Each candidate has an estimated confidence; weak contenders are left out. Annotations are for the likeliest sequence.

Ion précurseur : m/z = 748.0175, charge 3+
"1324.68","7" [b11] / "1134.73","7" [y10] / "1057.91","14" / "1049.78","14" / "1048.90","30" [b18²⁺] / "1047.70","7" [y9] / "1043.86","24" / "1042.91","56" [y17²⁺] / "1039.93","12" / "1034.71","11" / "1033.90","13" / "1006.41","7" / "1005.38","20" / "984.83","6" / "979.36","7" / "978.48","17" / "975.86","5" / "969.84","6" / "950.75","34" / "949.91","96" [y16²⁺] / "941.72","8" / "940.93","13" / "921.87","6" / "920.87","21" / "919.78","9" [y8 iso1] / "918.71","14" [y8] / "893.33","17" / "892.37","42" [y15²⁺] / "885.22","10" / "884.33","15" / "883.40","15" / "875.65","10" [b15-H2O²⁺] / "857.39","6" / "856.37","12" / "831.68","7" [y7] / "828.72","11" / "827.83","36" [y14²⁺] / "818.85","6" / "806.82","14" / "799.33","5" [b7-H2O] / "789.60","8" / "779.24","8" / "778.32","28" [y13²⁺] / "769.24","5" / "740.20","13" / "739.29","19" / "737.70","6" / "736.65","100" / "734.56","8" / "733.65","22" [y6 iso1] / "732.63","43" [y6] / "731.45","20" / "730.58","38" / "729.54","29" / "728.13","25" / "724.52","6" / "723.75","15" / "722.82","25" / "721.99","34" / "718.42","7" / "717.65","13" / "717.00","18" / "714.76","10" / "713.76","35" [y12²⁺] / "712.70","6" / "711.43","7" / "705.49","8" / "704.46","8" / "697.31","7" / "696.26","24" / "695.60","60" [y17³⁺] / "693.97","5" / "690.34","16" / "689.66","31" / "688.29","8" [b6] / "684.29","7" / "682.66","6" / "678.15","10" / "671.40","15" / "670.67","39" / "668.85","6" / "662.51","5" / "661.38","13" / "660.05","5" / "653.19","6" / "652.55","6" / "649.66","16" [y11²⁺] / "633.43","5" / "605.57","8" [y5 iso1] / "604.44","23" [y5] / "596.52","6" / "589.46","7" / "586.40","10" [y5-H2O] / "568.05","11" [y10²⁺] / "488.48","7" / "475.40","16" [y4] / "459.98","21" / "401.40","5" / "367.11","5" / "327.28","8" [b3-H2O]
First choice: GTE(cam)DEVEKYSESVKEAQEK (prob. 0.70) or GTED(cam)EVEKYSESVKEAQEK (prob. 0.10) or GTEDE(cam)VEKYSESVKEAQEK (prob. 0.05)
The doubt is over which residue is modified.
Source protein: Tropomyosin beta chain (TPM2, P07951) | Species: Homo sapiens

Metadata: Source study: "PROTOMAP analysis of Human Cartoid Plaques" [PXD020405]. Sample organism: Homo sapiens. Enzyme: trypsin. Precursor fragmentation: CID. Fragment m/z values are accurate only to about 0.5.